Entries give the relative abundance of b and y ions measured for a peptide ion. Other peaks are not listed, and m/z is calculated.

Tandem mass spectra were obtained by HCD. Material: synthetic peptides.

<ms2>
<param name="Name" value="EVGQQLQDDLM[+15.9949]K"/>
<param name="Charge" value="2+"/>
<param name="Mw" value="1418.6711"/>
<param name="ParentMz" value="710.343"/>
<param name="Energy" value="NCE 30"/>
<mz_values>147.113 229.118 286.140 294.148 407.232 414.198 503.747 522.259 542.257 596.287 637.286 645.822 655.341 765.345 878.429 898.427 1006.487 1134.546 1191.567</mz_values>
<intensity_values>26 28 3 38 29 10 4 31 11 5 66 5 7 85 100 3 53 3 53</intensity_values>
<annotation>"y1+" "b2+" "b3+" "y2+" "y3+" "b4+" "y8++" "y4+" "b5+" "y10++" "y5+" "y11++" "b6+" "y6+" "y7+" "b8+" "y8+" "y9+" "y10+"</annotation>
</ms2>

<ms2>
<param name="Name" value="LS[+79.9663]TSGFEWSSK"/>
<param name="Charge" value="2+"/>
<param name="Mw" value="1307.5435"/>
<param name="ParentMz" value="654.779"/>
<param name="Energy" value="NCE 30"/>
<mz_values>147.113 234.145 281.090 321.177 392.187 464.214 507.256 636.299 783.367 840.389 927.421 1028.468 1195.467</mz_values>
<intensity_values>40 24 28 47 5 17 71 61 30 79 100 54 19</intensity_values>
<annotation>"y1+" "y2+" "b2+" "y3+" "y6++" "y8++" "y4+" "y5+" "y6+" "y7+" "y8+" "y9+" "y10+"</annotation>
</ms2>

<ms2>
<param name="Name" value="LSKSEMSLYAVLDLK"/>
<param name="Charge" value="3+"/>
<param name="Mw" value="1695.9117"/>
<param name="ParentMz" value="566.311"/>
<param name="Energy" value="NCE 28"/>
<mz_values>147.113 201.123 260.197 294.192 329.218 329.710 338.670 375.224 382.186 411.242 438.728 467.784 488.308 520.260 545.293 555.779 587.376 658.413 676.333 748.905 763.365 792.421 821.477 876.450 934.561 1021.593 1039.513 1110.550</mz_values>
<intensity_values>5 12 24 3 2 2 1 12 4 18 6 1 30 5 4 4 57 100 13 3 37 7 75 42 6 3 5 6</intensity_values>
<annotation>"y1+" "b2+" "y2+" "y5++" "b3+" "y6++" "b6++" "y3+" "b7++" "y7++" "b8++" "y8++" "y4+" "b9++" "b5+" "b10++" "y5+" "y6+" "b6+" "y13++" "b7+" "y14++" "y7+" "b8+" "y8+" "y9+" "b9+" "b10+"</annotation>
</ms2>

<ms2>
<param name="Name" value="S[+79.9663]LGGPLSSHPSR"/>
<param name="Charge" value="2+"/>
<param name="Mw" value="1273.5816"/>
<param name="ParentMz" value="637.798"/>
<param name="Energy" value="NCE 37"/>
<mz_values>175.119 262.151 281.090 335.667 338.111 359.204 392.209 440.735 469.246 496.263 497.757 583.295 670.327 783.411 880.464 937.485 994.506</mz_values>
<intensity_values>37 8 8 8 3 84 4 29 23 24 12 42 100 30 51 66 42</intensity_values>
<annotation>"y1+" "y2+" "b2+" "y6++" "b3+" "y3+" "y7++" "y8++" "y9++" "y4+" "y10++" "y5+" "y6+" "y7+" "y8+" "y9+" "y10+"</annotation>
</ms2>

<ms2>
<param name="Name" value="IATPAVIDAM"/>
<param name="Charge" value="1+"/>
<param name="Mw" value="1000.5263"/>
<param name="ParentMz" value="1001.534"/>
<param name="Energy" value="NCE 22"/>
<mz_values>286.176 336.122 449.206 454.266 548.275 553.334 666.419 716.365 781.445 817.412 852.483</mz_values>
<intensity_values>2 1 3 13 7 87 59 100 32 29 48</intensity_values>
<annotation>"b3+" "y3+" "y4+" "b5+" "y5+" "b6+" "b7+" "y7+" "b8+" "y8+" "b9+"</annotation>
</ms2>

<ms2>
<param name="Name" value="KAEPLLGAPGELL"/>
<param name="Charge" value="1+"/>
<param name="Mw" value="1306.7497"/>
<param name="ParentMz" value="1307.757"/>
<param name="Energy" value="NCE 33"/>
<mz_values>200.139 245.186 329.182 426.235 528.303 539.319 599.340 652.403 656.361 709.424 769.445 780.461 877.514 934.536 979.582 1063.578 1108.625 1176.662</mz_values>
<intensity_values>3 1 17 3 58 13 8 39 1 17 4 100 2 3 14 11 1 9</intensity_values>
<annotation>"b2+" "y2+" "b3+" "b4+" "y5+" "b5+" "y6+" "b6+" "y7+" "b7+" "y8+" "b8+" "b9+" "b10+" "y10+" "b11+" "y11+" "b12+"</annotation>
</ms2>

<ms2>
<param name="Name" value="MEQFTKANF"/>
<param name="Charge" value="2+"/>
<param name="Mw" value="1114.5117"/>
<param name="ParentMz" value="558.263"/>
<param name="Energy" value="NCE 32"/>
<mz_values>166.086 261.090 280.129 351.166 364.192 389.149 428.222 475.724 479.261 536.217 580.309 637.265 727.377 836.397 855.436 950.440 984.479</mz_values>
<intensity_values>41 100 13 4 1 47 4 3 51 9 74 4 87 12 38 10 21</intensity_values>
<annotation>"y1+" "b2+" "y2+" "y3+" "y6++" "b3+" "y7++" "b8++" "y4+" "b4+" "y5+" "b5+" "y6+" "b7+" "y7+" "b8+" "y8+"</annotation>
</ms2>

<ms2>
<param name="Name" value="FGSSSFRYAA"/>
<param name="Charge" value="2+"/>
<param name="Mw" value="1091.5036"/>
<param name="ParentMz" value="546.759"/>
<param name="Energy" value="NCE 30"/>
<mz_values>161.092 205.097 292.129 379.161 385.185 444.714 466.717 480.257 502.235 627.325 714.357 769.363 801.389 888.421 932.426 945.442 1003.463</mz_values>
<intensity_values>8 86 21 3 4 2 3 17 6 37 80 10 55 83 6 100 4</intensity_values>
<annotation>"y2+" "b2+" "b3+" "b4+" "b7++" "y8++" "b8++" "y4+" "b9++" "y5+" "y6+" "b7+" "y7+" "y8+" "b8+" "y9+" "b9+"</annotation>
</ms2>

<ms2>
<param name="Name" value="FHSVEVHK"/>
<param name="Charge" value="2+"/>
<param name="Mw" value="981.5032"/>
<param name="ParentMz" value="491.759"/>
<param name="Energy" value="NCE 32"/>
<mz_values>147.113 284.172 285.135 372.167 383.240 418.225 512.283 600.278 611.351 698.383 835.442 836.405</mz_values>
<intensity_values>17 32 100 10 10 55 12 12 11 95 4 3</intensity_values>
<annotation>"y1+" "y2+" "b2+" "b3+" "y3+" "y7++" "y4+" "b5+" "y5+" "y6+" "y7+" "b7+"</annotation>
</ms2>

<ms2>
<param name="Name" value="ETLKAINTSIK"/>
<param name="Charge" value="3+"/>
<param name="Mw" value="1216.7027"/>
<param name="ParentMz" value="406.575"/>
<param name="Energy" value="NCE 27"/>
<mz_values>147.113 224.642 231.098 260.197 281.663 347.229 436.248 437.771 448.277 494.314 544.837 562.320 656.398 675.404 746.441 874.536</mz_values>
<intensity_values>42 6 2 27 2 44 2 40 71 17 8 100 2 10 37 6</intensity_values>
<annotation>"y1+" "y4++" "b2+" "y2+" "y5++" "y3+" "b8++" "y8++" "y4+" "y9++" "y10++" "y5+" "b6+" "y6+" "y7+" "y8+"</annotation>
</ms2>

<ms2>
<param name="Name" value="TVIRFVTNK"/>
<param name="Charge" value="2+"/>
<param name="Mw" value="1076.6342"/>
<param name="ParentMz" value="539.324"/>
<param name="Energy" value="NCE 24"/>
<mz_values>147.113 201.123 261.156 314.207 362.203 409.250 439.266 461.272 466.272 470.309 488.801 608.340 617.377 716.445 764.441 817.493 877.525 931.536</mz_values>
<intensity_values>58 57 53 4 53 3 32 7 4 15 10 13 13 100 13 82 55 91</intensity_values>
<annotation>"y1+" "b2+" "y2+" "b3+" "y3+" "b7++" "y7++" "y4+" "b8++" "b4+" "y8++" "y5+" "b5+" "b6+" "y6+" "b7+" "y7+" "b8+"</annotation>
</ms2>

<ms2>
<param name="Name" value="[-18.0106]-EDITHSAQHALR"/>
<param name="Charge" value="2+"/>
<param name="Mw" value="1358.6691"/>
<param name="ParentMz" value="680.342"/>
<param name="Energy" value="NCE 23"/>
<mz_values>175.119 288.203 340.150 359.240 441.198 460.246 496.299 510.770 567.312 578.257 624.358 665.289 695.395 736.326 782.427 864.385 919.486 1001.444 1020.533 1072.481 1185.565</mz_values>
<intensity_values>28 14 5 21 13 94 29 60 68 58 35 32 53 18 100 19 21 13 4 7 20</intensity_values>
<annotation>"y1+" "y2+" "b3+" "y3+" "b4+" "y8++" "y4+" "y9++" "y10++" "b5+" "y5+" "b6+" "y6+" "b7+" "y7+" "b8+" "y8+" "b9+" "y9+" "b10+" "b11+"</annotation>
</ms2>

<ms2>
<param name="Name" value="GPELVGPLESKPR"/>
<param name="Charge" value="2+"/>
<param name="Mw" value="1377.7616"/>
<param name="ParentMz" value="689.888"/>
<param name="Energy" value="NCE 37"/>
<mz_values>155.081 175.119 272.172 284.124 397.208 400.267 413.743 442.253 487.299 491.788 496.277 548.330 616.341 729.425 826.478 883.500 982.568 1095.652 1224.695</mz_values>
<intensity_values>19 1 7 49 17 2 3 6 13 2 3 2 5 2 31 100 46 10 5</intensity_values>
<annotation>"b2+" "y1+" "y2+" "b3+" "b4+" "y3+" "y7++" "y8++" "y4+" "y9++" "b5+" "y10++" "y5+" "y6+" "y7+" "y8+" "y9+" "y10+" "y11+"</annotation>
</ms2>

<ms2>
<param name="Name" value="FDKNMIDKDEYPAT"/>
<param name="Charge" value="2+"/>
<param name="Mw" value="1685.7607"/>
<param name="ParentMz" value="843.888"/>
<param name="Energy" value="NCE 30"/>
<mz_values>120.066 191.103 263.103 288.155 391.198 451.219 505.241 554.261 618.782 636.281 700.314 712.840 748.840 749.365 770.353 784.359 823.383 864.392 938.410 992.487 1051.494 1107.514 1182.535 1236.557 1296.578 1399.620</mz_values>
<intensity_values>2 4 4 100 6 10 11 2 3 11 10 5 6 15 6 7 4 8 7 3 3 3 4 8 3 28</intensity_values>
<annotation>"y1+" "y2+" "b2+" "y3+" "b3+" "y4+" "b4+" "b9++" "b10++" "b5+" "b11++" "y12++" "b12++" "b6+" "y13++" "b13++" "y7+" "b7+" "y8+" "b8+" "y9+" "b9+" "y10+" "b10+" "y11+" "b11+"</annotation>
</ms2>